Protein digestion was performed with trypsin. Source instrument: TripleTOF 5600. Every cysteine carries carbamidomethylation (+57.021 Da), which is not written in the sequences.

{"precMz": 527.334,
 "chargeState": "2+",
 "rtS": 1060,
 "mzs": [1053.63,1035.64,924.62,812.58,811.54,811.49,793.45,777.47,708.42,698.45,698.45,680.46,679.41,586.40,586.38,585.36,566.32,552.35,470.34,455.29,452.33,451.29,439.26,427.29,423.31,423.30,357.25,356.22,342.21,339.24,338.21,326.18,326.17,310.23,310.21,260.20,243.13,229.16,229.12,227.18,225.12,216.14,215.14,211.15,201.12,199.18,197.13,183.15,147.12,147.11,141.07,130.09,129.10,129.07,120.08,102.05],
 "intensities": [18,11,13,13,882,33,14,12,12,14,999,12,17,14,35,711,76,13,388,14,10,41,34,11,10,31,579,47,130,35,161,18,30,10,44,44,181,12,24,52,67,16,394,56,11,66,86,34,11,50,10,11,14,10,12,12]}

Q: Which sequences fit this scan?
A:
1) ELLLDLPLK (99%)

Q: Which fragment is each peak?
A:
129.10: y1-H2O
130.09: y1-NH3
147.11: y1
183.15: internal LP-CO
199.18: internal LL-CO
201.12: internal LD-CO
211.15: internal LP
215.14: a2
225.12: b2-H2O
227.18: internal LL
229.12: internal LD
243.13: b2
260.20: y2
338.21: b3-H2O
342.21: internal LLD
356.22: b3
357.25: y3
439.26: internal LDLP
451.29: b4-H2O
452.33: y4-H2O
455.29: internal LLLD
470.34: y4
566.32: b5-H2O
585.36: y5
679.41: b6-H2O
698.45: y6
811.54: y7
924.62: y8

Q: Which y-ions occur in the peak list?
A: y1, y2, y3, y4, y5, y6, y7 and y8.

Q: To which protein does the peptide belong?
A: Myosin-3 (A0AAF5I395), residues 311 to 319 (shared; other genes: 2).